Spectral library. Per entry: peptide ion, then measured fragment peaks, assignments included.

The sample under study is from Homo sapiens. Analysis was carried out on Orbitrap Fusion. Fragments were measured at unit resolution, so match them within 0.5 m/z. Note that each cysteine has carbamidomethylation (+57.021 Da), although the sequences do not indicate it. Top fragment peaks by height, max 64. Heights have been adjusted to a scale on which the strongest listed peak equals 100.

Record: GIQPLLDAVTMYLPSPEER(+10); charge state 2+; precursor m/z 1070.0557
157.1 : 27
169.1 : 19
185.1 : 42 "y1"
199.2 : 47
201.1 : 27
214.2 : 18
227.2 : 84
228.2 : 26
243.1 : 23
298.3 : 100
299.3 : 32
312.2 : 18
314.2 : 33 "y2"
324.2 : 19
326.2 : 19
343.2 : 29
358.1 : 21
383.3 : 20
405.2 : 18
411.3 : 32
427.2 : 25
428.3 : 19
429.2 : 28
439.3 : 21
441.2 : 27
443.2 : 19 "y3"
526.4 : 19
540.3 : 27 "y4"
569.3 : 39
570.4 : 20
577.5 : 22
585.3 : 24
655.4 : 19
656.4 : 20
682.4 : 20
724.4 : 71 "y6"
725.4 : 25 "y6 13C"
837.4 : 30 "y7"
845.4 : 36
846.4 : 28
861.5 : 28
932.4 : 35
1000.5 : 39 "y8"
1003.5 : 35
1116.5 : 21
1131.5 : 24 "y9"
1232.6 : 48 "y10"
1233.6 : 36 "y10 13C"
1255.7 : 39
1256.7 : 75
1257.7 : 47
1263.7 : 19
1331.6 : 20 "y11"
1332.7 : 18 "y11 13C"
1370.7 : 21
1371.7 : 40
1372.7 : 26
1402.7 : 18 "y12"
1517.7 : 25 "y13"
1518.7 : 24 "y13 13C"
1684.7 : 19
1756.9 : 28
1841.9 : 28
1842.8 : 19
Chance of being right: 0.99

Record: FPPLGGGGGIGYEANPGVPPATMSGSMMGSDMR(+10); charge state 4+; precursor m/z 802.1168
185.1 : 28 "y1"
187.1 : 31
193.1 : 16
212.1 : 12
217.1 : 17 "a2"
226.2 : 17
252.0 : 14
254.1 : 14
266.1 : 34
269.1 : 13
316.2 : 100 "y2"
323.2 : 15
349.2 : 31
350.1 : 18
351.1 : 12
367.2 : 40
368.1 : 17
455.5 : 19
518.3 : 12 "y4"
574.4 : 12
575.2 : 73 "y5"
576.3 : 23 "y5 13C"
602.2 : 13
706.3 : 80 "y6"
707.3 : 35 "y6 13C"
711.3 : 19
740.3 : 13 "b9"
741.3 : 12
765.5 : 13
774.6 : 34
775.4 : 13
783.5 : 97 "y15 2+"
784.4 : 34
837.3 : 29 "y7"
853.5 : 29 "b10"
854.4 : 20 "b10 13C"
892.5 : 13 "b11-H2O"
910.4 : 56 "b11"
911.4 : 25 "b11 13C"
924.4 : 22 "y8"
981.4 : 41 "y9"
982.4 : 22 "y9 13C"
1055.5 : 14 "b12-H2O"
1068.4 : 53 "y10"
1069.4 : 29 "y10 13C"
1070.4 : 18
1073.5 : 25 "b12"
1074.4 : 18 "b12 13C"
1112.6 : 12
1136.5 : 14
1199.4 : 13 "y11"
1202.5 : 21 "b13"
1203.6 : 16 "b13 13C"
1243.6 : 12
1273.5 : 14 "b14"
1274.6 : 15
1314.6 : 15
1315.6 : 13
1371.5 : 14 "y13"
1387.5 : 22
1388.7 : 21
1565.6 : 18 "y15"
1640.7 : 19 "b18"
1641.7 : 17 "b18 13C"
Chance of being right: 0.98

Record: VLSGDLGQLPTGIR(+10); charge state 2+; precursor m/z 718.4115
129.1 : 12
130.0 : 4
136.1 : 8
159.1 : 4
167.1 : 5 "y1-H2O"
183.1 : 4
184.2 : 6
185.1 : 82 "a2 or y1"
186.1 : 13
201.1 : 10
213.1 : 37 "b2"
214.1 : 7
234.1 : 5
242.1 : 8
260.0 : 21
261.0 : 4
282.1 : 5 "b3-H2O"
299.2 : 8
300.1 : 9 "b3"
341.2 : 5
345.1 : 8
355.2 : 12 "y3"
373.1 : 11
374.1 : 4
412.1 : 5
426.2 : 6 "y8 2+"
427.2 : 4
430.1 : 4
454.2 : 7 "b5-H2O"
456.2 : 5 "y4"
472.2 : 8 "b5"
486.3 : 4
535.3 : 16 "y5-H2O"
540.3 : 8 "y10 2+"
552.4 : 7
553.3 : 71 "y5"
554.3 : 12 "y5 13C"
557.2 : 4 "a6"
558.2 : 6
566.2 : 4
648.3 : 4 "y6-H2O"
665.6 : 4
666.4 : 31 "y6"
667.3 : 7 "y6 13C"
669.3 : 4
671.4 : 5
794.5 : 21 "y7"
795.4 : 7 "y7 13C"
833.4 : 4 "y8-H2O"
834.4 : 6 "y8-NH3"
850.4 : 8
851.4 : 90 "y8"
852.4 : 30 "y8 13C"
947.5 : 4 "y9-NH3"
964.5 : 40 "y9"
965.5 : 19 "y9 13C"
1018.5 : 4
1079.5 : 12 "y10"
1080.5 : 7 "y10 13C"
1136.5 : 25 "y11"
1137.5 : 14 "y11 13C"
1222.6 : 6
1223.6 : 100 "y12"
1224.6 : 67 "y12 13C"
Chance of being right: 0.99